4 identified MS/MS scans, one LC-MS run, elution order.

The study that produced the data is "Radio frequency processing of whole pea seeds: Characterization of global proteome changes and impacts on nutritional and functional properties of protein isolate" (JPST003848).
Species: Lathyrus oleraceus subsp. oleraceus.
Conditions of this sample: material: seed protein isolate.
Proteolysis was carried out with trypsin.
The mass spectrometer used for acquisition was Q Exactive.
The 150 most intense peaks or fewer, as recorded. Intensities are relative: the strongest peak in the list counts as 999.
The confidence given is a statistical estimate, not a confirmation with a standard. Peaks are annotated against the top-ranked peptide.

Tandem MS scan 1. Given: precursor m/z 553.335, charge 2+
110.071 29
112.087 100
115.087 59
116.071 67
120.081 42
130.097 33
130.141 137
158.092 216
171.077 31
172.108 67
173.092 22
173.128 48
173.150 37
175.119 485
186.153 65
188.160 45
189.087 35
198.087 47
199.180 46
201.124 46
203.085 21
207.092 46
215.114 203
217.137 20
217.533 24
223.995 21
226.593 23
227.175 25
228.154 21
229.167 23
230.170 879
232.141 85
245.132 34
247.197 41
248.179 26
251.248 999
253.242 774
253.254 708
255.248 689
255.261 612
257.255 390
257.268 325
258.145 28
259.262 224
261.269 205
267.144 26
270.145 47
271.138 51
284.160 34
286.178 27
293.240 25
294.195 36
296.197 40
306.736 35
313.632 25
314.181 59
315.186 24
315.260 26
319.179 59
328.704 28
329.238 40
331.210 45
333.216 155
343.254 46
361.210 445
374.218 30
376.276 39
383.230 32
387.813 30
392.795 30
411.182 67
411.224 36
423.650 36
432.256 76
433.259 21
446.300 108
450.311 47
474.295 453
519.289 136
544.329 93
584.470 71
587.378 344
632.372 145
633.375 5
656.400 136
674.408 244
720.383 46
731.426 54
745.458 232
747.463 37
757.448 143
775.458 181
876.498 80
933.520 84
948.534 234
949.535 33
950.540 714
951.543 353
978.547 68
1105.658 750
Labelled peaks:
m/z 112.09: immonium R-NH3
m/z 130.14: reporter ion
m/z 158.09: y1-NH3
m/z 175.12: y1
m/z 215.11: y2-NH3
m/z 230.17: cleaved tag
m/z 232.14: y2
m/z 258.15: TVG internal
m/z 314.18: y3-NH3
m/z 315.19: y3-NH3 M+1
m/z 331.21: y3
m/z 333.22: a1
m/z 361.21: b1
m/z 432.26: y4
m/z 433.26: y4 M+1
m/z 446.30: a2
m/z 474.30: b2
m/z 519.29: y5
m/z 544.33: precursor-H2O²⁺
m/z 587.38: b3
m/z 632.37: y6
m/z 633.38: y6 M+1
m/z 656.40: b4-H2O
m/z 674.41: b4
m/z 745.46: y7
m/z 747.46: a5
m/z 757.45: b5-H2O
m/z 775.46: b5
m/z 1105.66: precursor
Best match: (+229.16)-MILSTVGR (confident, 99%)
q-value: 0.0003 | Species: Pisum sativum | Observed mass: 1104.655 Da | Residues whose order the peaks leave open: none

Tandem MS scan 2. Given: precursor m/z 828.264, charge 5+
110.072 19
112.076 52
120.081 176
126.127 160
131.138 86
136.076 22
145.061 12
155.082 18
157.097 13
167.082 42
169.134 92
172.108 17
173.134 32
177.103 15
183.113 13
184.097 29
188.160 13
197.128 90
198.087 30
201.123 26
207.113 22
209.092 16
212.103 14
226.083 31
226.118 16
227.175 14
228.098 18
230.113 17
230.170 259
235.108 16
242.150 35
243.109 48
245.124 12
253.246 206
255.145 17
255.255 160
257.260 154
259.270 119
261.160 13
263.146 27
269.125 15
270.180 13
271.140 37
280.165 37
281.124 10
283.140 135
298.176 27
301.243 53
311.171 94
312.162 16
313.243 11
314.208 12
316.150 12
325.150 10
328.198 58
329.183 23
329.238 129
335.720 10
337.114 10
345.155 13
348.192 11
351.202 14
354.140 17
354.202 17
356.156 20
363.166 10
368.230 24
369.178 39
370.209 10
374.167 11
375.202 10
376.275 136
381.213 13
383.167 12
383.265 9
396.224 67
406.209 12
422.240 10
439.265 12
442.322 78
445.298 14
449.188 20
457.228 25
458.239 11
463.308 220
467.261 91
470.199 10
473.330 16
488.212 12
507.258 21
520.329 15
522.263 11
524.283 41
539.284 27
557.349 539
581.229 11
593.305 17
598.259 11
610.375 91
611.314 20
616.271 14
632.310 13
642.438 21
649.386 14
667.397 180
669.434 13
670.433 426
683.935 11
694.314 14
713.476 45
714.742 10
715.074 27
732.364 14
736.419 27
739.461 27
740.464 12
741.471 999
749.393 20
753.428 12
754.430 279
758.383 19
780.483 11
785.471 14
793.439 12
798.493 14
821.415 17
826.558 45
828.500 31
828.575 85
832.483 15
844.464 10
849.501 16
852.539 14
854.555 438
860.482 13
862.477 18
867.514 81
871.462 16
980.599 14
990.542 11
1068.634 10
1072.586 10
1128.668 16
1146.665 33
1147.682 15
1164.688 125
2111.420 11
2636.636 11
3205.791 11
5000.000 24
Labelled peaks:
m/z 120.08: immonium F
m/z 126.13: reporter ion
m/z 131.14: reporter ion
m/z 145.06: SG internal
m/z 155.08: PG internal
m/z 169.13: PV-CO internal
m/z 183.11: SI-H2O internal
m/z 197.13: PV internal
m/z 201.12: SI internal
m/z 207.11: SF-CO internal
m/z 227.18: LL internal
m/z 230.17: cleaved tag
m/z 235.11: SF internal
m/z 242.15: QI internal
m/z 243.11: NQ internal
m/z 261.16: FL internal
m/z 269.13: PGN internal
m/z 283.14: PGQ internal
m/z 301.24: a1
m/z 311.17: PVN internal
m/z 314.21: SIL internal
m/z 329.18: IQS internal
m/z 329.24: b1
m/z 345.16: QSF-H2O internal
m/z 348.19: SFL internal
m/z 363.17: QSF internal
m/z 370.21: QIQ internal
m/z 376.28: y1
m/z 396.22: PGQI internal
m/z 442.32: b2
m/z 445.30: y2-H2O
m/z 463.31: y2
m/z 524.28: PGQIQ internal
m/z 557.35: b3
m/z 610.38: y3
m/z 611.31: PGQIQS internal
m/z 642.44: a4
m/z 649.39: y4-H2O
m/z 667.40: y4
m/z 670.43: b4
m/z 713.48: a5
m/z 736.42: y5-H2O
m/z 741.47: b5
m/z 754.43: y5
m/z 826.56: a6
m/z 849.50: y6-H2O
m/z 854.56: b6
m/z 867.51: y6
m/z 980.60: y7
m/z 1147.68: b9-NH3
Best match: (+229.16)-VLDLAIPVNRPGQIQSFLLPGNQNQQSILSGFSK(+229.16) (fairly confident, 90%)
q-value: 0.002 | Species: Pisum sativum | Observed mass: 4136.284 Da | Residues whose order the peaks leave open: P7-S27

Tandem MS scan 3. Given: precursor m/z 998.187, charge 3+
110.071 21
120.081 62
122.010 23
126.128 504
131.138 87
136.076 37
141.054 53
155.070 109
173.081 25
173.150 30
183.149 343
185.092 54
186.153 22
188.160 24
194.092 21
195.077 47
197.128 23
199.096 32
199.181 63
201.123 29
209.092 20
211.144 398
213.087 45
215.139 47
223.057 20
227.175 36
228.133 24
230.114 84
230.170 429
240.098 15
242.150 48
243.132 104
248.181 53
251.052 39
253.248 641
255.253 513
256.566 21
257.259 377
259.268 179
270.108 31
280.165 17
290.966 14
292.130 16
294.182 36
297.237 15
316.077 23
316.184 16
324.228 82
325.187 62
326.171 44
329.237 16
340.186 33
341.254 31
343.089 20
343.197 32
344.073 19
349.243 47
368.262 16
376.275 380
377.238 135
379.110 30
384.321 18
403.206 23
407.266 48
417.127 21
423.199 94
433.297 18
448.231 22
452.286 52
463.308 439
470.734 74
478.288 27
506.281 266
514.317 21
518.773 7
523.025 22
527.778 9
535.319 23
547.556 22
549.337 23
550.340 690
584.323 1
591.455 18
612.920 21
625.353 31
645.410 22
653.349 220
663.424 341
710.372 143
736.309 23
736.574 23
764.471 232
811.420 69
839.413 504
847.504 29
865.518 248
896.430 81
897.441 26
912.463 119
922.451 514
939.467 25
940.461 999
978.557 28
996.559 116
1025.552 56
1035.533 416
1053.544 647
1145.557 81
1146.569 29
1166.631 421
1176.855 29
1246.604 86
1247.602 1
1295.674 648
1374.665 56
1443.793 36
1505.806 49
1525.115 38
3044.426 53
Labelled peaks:
m/z 120.08: immonium F
m/z 126.13: reporter ion
m/z 131.14: reporter ion
m/z 183.15: PL-CO internal
m/z 197.13: TI-H2O internal
m/z 199.18: IL-CO internal
m/z 201.12: LS internal
m/z 211.14: PL internal
m/z 215.14: TI internal
m/z 223.06: TC[+45.9877]-CO internal
m/z 227.18: IL internal
m/z 230.11: QT internal
m/z 230.17: cleaved tag
m/z 242.15: IQ internal
m/z 243.13: LE internal
m/z 251.05: TC[+45.9877] internal
m/z 316.18: TTL internal
m/z 324.23: PLI internal
m/z 325.19: IQT-H2O internal
m/z 340.19: LEP internal
m/z 343.20: IQT internal
m/z 349.24: a1
m/z 376.28: y1
m/z 377.24: b1
m/z 379.11: QTC[+45.9877] internal
m/z 452.29: PLIQ internal
m/z 463.31: y2
m/z 478.29: a2
m/z 506.28: b2
m/z 550.34: y3
m/z 625.35: a3
m/z 645.41: y4-H2O
m/z 653.35: b3
m/z 663.42: y4
m/z 710.37: b4
m/z 764.47: y5
m/z 811.42: a5
m/z 839.41: b5
m/z 847.50: y6-H2O
m/z 865.52: y6
m/z 912.46: a6
m/z 922.45: b6-H2O
m/z 940.46: b6
m/z 978.56: y7-H2O
m/z 996.56: y7
m/z 1025.55: a7
m/z 1035.53: b7-H2O
m/z 1053.54: b7
m/z 1145.56: y8
m/z 1146.57: y8 M+1
m/z 1166.63: b8
m/z 1246.60: y9
m/z 1247.60: y9 M+1
m/z 1295.67: b9
m/z 1374.67: y10
m/z 1505.81: b11
Best match: [+229.1629]-FEFGETILEPLIQTC[+45.9877]MTTLSSK[+229.1629] (fairly confident, 90%)
Species: Pisum sativum | Observed mass: 2991.539 Da

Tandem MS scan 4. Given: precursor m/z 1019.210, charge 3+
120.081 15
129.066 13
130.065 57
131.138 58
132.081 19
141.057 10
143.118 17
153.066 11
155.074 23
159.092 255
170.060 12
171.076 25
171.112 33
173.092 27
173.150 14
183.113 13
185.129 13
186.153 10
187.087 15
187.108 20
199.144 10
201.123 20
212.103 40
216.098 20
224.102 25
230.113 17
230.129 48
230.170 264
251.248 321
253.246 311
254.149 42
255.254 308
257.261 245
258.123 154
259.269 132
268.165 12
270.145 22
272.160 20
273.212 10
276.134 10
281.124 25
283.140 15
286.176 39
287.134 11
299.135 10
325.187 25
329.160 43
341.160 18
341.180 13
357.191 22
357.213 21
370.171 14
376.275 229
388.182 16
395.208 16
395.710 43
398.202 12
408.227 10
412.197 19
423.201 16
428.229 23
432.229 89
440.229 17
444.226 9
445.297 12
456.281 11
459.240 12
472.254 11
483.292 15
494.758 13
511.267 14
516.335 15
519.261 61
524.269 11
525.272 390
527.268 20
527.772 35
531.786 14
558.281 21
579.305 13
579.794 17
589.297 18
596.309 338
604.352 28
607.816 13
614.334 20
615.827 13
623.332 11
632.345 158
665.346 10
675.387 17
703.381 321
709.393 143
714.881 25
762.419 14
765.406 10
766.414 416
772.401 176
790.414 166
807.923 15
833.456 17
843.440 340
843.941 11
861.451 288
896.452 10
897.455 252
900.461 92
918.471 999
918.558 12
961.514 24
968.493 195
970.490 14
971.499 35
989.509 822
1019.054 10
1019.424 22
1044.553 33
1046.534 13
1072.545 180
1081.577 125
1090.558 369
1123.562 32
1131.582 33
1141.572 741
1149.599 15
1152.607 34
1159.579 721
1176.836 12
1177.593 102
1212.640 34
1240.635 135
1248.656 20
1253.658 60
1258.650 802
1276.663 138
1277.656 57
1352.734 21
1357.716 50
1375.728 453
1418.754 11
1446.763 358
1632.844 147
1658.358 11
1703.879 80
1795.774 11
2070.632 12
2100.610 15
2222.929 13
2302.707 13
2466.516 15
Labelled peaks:
m/z 129.07: AG internal
m/z 131.14: reporter ion
m/z 143.12: VA-CO internal
m/z 159.09: immonium W
m/z 171.11: VA internal
m/z 173.09: AT internal
m/z 183.11: SL-H2O internal
m/z 185.13: LA internal
m/z 187.11: SV internal
m/z 199.14: VV internal
m/z 201.12: SL internal
m/z 212.10: ASA-H2O internal
m/z 216.10: SAG internal
m/z 230.11: ASA internal
m/z 230.13: AW-CO internal
m/z 230.17: cleaved tag
m/z 254.15: SLA-H2O internal
m/z 258.12: AW internal
m/z 268.17: SVV-H2O internal
m/z 272.16: SLA internal
m/z 286.18: SVV internal
m/z 287.13: ASAG internal
m/z 329.16: AWA internal
m/z 357.19: VAW internal
m/z 357.21: SVVA internal
m/z 376.28: y1
m/z 428.23: VAWA internal
m/z 432.23: b2
m/z 519.26: b3
m/z 525.27: y2
m/z 596.31: y3
m/z 604.35: a4
m/z 614.33: b4-H2O
m/z 632.35: b4
m/z 675.39: a5
m/z 703.38: b5
m/z 709.39: y4
m/z 762.42: a6
m/z 766.41: y5
m/z 772.40: b6-H2O
m/z 790.41: b6
m/z 833.46: a7
m/z 843.44: b7-H2O
m/z 861.45: b7
m/z 897.46: y6
m/z 900.46: b8-H2O
m/z 918.47: b8
m/z 961.51: a9
m/z 968.49: y7
m/z 971.50: b9-H2O
m/z 989.51: b9
m/z 1072.55: b10-H2O
m/z 1081.58: y8
m/z 1090.56: b10
m/z 1149.60: a11
m/z 1152.61: y9
m/z 1159.58: b11-H2O
m/z 1177.59: b11
m/z 1212.64: y23²⁺
m/z 1248.66: a12
m/z 1253.66: y10
m/z 1258.65: b12-H2O
m/z 1276.66: b12
m/z 1277.66: b12 M+1
m/z 1352.73: y11
m/z 1357.72: b13-H2O
m/z 1375.73: b13
m/z 1446.76: b14
m/z 1632.84: b15
m/z 1703.88: b16
Best match: [+229.1629]-SDSLASAGATSVVAWAVTALAMGLAC[+45.9877]K[+229.1629] (fairly confident, 90%)
Species: Pisum sativum | Observed mass: 3054.608 Da